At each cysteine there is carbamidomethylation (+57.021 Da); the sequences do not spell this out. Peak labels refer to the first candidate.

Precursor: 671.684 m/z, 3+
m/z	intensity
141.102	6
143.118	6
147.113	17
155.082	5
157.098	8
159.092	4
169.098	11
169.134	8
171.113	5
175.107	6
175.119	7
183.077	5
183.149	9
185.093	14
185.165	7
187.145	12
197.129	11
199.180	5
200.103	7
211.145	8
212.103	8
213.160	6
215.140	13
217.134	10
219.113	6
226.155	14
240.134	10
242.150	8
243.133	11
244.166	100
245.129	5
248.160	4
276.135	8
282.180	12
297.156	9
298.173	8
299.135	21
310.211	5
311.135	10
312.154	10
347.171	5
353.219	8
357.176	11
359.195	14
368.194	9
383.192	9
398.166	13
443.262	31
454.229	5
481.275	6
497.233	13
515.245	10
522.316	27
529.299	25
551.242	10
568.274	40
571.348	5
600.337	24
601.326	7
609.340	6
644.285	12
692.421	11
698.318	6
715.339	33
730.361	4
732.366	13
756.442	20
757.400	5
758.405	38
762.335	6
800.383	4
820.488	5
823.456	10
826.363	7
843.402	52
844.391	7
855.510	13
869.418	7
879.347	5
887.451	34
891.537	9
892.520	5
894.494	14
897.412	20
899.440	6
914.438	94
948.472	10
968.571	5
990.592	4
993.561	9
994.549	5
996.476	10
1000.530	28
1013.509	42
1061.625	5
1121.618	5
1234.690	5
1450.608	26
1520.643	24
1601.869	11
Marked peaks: y1+ (147.113); y2+ (244.166); y3+ (359.195); y5+ (529.299); y6+ (600.337); y8+ (758.405); y9+ (887.451); y10+ (1000.530); b2+ (212.103); b4+ (398.166); b5+ (497.233); b6+ (568.274); b7+ (715.339); b8+ (843.402); b9+ (914.438); b10+ (1013.509); y2-H2O+ (226.155); b6-NH3+ (551.242); b7-NH3+ (698.318); b9-NH3+ (897.412); b10-NH3+ (996.476); internal-VA-CO (143.118); internal-PG (155.082); internal-VA (171.113); internal-VI-CO (185.165); internal-QA (200.103); internal-VI (213.160); internal-IE-CO (215.140); internal-AF (219.113); internal-AGL (242.150); internal-IE (243.133); internal-FQ (276.135); internal-AFQ (347.171); internal-GEVA (357.176); internal-PGEV (383.192); internal-PGEVA (454.229)
Potential peptides: {"NPGEVAFQAVIESAAGLDPK": "99%"}
Calculated mass: 2012.0215 Da
Backbone bonds with an ion: 15 of 19
Observed mass: 2012.030 Da
Order not shown by the fragments: N1-P2, G3-E4, S13-A14, G16-L17

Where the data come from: Sample: Sordaria macrospora. Proteolytic enzyme: trypsin. Instrument of acquisition: Q Exactive HF. Peaks come from MaxQuant's processed lists, in which most multiply charged fragments are given as 1+.